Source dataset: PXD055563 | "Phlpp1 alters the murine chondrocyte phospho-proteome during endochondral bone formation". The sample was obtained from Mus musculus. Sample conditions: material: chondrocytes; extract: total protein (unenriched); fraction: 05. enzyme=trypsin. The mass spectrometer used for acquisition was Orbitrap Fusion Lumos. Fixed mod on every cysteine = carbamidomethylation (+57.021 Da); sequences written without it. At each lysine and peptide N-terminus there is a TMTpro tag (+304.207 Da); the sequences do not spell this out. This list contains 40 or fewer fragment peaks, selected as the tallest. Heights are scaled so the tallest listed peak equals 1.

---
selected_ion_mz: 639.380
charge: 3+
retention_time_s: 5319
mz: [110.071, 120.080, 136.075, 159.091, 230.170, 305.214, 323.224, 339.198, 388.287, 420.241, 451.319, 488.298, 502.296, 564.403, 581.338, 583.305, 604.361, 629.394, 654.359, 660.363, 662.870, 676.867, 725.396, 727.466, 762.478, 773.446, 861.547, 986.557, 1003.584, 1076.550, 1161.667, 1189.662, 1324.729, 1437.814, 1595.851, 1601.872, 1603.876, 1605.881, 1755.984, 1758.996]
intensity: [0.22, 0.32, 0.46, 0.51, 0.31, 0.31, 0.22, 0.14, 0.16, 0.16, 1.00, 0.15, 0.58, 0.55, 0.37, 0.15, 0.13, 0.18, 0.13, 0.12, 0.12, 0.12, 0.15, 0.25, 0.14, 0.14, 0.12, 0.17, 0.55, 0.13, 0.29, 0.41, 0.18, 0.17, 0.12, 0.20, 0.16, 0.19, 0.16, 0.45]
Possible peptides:
#1 RSELVNWYLK (confident, 99%)
Formula: C77[13C]14H144N18[15N]4O22 | Monoisotopic mass: 1915.1177 Da | Explained intensity: 55% | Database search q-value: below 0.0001 | Observed mass: 1915.118 Da | Residues the ladder does not order: R1-E3, L4-N6
Fragment matches:
* 136.075 = Y immonium
* 159.091 = W immonium
* 305.214 = cleaved tag
* 339.198 = b3²⁺
* 451.319 = y1
* 502.296 = b6²⁺
* 564.403 = y2
* 660.363 = b3-NH3
* 676.867 = b8²⁺
* 727.466 = y3
* 773.446 = b4-NH3
* 986.557 = b6-NH3
* 1003.584 = b6
* 1161.667 = a7
* 1189.662 = b7
* 1437.814 = y9-H2O